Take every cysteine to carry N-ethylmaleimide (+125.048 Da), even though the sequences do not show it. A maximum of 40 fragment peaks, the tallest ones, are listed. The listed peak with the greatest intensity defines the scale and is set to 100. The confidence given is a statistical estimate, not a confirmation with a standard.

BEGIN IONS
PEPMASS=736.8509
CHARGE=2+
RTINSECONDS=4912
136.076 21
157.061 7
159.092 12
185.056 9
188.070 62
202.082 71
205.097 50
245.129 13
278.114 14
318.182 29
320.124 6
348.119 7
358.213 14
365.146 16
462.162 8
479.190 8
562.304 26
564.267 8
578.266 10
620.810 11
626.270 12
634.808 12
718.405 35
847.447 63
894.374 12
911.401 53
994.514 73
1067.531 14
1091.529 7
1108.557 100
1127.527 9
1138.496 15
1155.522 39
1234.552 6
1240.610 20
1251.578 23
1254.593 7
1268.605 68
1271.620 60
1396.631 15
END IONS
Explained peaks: y1+ +W at 205.097 | y2+ +L at 318.182 | y4+ +PF at 562.304 | y5+ +R at 718.405 | y6+ +E at 847.447 | y7+ +F at 994.514 | y8+ +N at 1108.557 | y9+ +Y at 1271.620 | b2+ +SN at 202.082 | b3+ +Y at 365.146 | b4+ +N at 479.190 | b7+ +FER at 911.401 | b9+ +PF at 1155.522 | b9++ at 578.266 | b10+ +L at 1268.605 | b10++ at 634.808 | y8-NH3+ at 1091.529 | y9-NH3+ at 1254.593 | b2-NH3+ at 185.056 | b3-NH3+ at 348.119 | b4-NH3+ at 462.162 | b7-NH3+ at 894.374 | b9-NH3+ at 1138.496 | b10-NH3+ at 1251.578 | a9+ at 1127.527 | a10+ at 1240.610 | int PF at 245.129 | int NY at 278.114 | int PFL at 358.213 | imm. Y at 136.076 | imm. W at 159.092
Proposed peptide: SNYNFERPFLW [99%]
Molecular formula: C71H93N17O18
Error: -0.8 ppm
Intensity explained: 86%
Bonds covered: 8 of 10
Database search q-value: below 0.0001
Specificity: one end was not made by the enzyme

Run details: Organisms in this study: Yarrowia lipolytica and Rhodotorula toruloides. Proteins were digested with trypsin. The peptide ions were fragmented by HCD.